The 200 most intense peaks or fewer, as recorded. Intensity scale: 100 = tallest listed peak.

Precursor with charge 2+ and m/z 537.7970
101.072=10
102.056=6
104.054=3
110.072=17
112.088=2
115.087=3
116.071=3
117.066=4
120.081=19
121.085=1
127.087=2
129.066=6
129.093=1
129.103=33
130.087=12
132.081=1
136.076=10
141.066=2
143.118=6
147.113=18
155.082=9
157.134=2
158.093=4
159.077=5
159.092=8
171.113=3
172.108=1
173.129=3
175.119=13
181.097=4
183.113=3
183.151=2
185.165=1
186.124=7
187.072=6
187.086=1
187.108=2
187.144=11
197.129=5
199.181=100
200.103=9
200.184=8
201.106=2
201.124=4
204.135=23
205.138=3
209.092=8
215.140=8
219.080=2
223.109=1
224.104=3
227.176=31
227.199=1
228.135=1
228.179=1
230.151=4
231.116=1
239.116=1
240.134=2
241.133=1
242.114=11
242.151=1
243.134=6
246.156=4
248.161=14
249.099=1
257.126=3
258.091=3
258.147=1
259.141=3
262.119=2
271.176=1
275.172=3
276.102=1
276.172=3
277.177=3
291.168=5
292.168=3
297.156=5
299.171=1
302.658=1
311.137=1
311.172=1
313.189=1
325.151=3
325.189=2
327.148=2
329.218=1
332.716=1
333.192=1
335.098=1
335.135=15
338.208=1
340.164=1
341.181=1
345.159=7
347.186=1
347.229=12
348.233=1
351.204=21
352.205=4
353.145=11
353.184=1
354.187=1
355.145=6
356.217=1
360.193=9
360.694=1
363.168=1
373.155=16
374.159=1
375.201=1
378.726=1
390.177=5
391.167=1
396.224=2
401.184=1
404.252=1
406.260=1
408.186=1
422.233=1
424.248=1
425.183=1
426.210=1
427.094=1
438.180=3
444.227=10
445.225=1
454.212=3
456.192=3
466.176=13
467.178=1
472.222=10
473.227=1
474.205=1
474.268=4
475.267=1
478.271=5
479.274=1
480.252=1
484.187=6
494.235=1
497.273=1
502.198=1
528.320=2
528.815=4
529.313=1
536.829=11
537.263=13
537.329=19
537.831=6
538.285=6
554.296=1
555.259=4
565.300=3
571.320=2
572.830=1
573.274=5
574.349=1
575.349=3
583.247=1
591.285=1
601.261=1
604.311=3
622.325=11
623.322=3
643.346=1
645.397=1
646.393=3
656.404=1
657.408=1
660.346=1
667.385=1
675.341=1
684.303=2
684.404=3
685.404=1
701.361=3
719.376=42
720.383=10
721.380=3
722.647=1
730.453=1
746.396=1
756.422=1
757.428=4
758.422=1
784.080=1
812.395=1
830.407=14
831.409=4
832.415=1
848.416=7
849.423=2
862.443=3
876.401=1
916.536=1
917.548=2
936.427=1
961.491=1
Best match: IIEPGSMVTK
Reliability: near certain
Bonds covered: 8 of 9
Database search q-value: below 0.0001
From protein: Uncharacterized protein (NCU08677, Q7S8V8)
Organism: Neurospora crassa
Neutral mass: 1073.579 Da
Labelled peaks: 147.113 = y1, 248.161 = y2, 347.229 = y3, 478.271 = y4, 565.300 = y5, 622.325 = y6, 719.376 = y7, 360.193 = y7 2+, 848.416 = y8, 227.176 = b2, 356.217 = b3, 129.103 = y1-H2O, 130.087 = y1-NH3, 230.151 = y2-H2O, 329.218 = y3-H2O, 604.311 = y6-H2O, 302.658 = y6-H2O 2+, 701.361 = y7-H2O, 830.407 = y8-H2O, 338.208 = b3-H2O, 199.181 = a2, 224.104 = internal-PGS-H2O, 242.114 = internal-PGS, 258.091 = internal-GSM-H2O, 276.102 = internal-GSM, 373.155 = internal-PGSM, 472.222 = internal-PGSMV, 573.274 = internal-PGSMVT, 102.056 = imm E, 104.054 = imm M, 200.184 = a2 iso1, 228.179 = b2 iso1, 348.233 = y3 iso1, 360.694 = y7 2+ iso1, 374.159 = internal-PGSM iso1, 473.227 = internal-PGSMV iso1, 479.274 = y4 iso1, 720.383 = y7 iso1, 721.380 = y7 iso2, 831.409 = y8-H2O iso1, 832.415 = y8-H2O iso2, 849.423 = y8 iso1

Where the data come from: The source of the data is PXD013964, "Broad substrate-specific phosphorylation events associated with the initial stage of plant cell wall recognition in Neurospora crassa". Source organism: Neurospora crassa. Conditions of this sample: strain: FGSC 2489; genotype: wild type; medium: Vogel's salts, pre-grown on 2% sucrose; treatment: D-galacturonic acid + L-rhamnose; dose: 1 mM each; time: 2 minute. The proteins had been digested by trypsin. MS instrument: Q Exactive.